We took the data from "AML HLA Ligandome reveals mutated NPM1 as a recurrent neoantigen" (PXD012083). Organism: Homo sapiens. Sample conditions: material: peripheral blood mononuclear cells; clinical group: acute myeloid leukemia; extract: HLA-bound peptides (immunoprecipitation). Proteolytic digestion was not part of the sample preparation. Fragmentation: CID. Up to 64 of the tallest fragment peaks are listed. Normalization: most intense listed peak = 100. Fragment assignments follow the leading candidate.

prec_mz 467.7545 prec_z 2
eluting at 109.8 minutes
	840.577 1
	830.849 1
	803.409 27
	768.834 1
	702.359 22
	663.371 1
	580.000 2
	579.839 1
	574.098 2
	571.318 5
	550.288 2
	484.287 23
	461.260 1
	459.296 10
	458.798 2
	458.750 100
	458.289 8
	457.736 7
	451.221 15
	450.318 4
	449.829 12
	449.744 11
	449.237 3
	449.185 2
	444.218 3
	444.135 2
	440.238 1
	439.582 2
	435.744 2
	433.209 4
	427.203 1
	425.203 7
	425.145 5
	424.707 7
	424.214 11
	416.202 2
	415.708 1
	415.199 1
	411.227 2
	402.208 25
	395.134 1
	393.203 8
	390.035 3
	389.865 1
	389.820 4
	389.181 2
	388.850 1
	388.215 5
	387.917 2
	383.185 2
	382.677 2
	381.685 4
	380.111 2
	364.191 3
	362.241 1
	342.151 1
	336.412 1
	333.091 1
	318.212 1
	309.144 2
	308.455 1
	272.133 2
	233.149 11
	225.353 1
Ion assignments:
y2	233.149
b2	272.133
y3	364.191
b7-H2O++	393.203
b7++	402.208
y4-H2O	433.209
y4	451.221
parent-H2O++	458.750
b4	484.287
y5	550.288
b5	571.318
y6	663.371
b6	702.359
b7	803.409
Call: DRIVSMTL (firm)
Elemental formula: C39H71N11O13S
Bonds covered: 6 of 7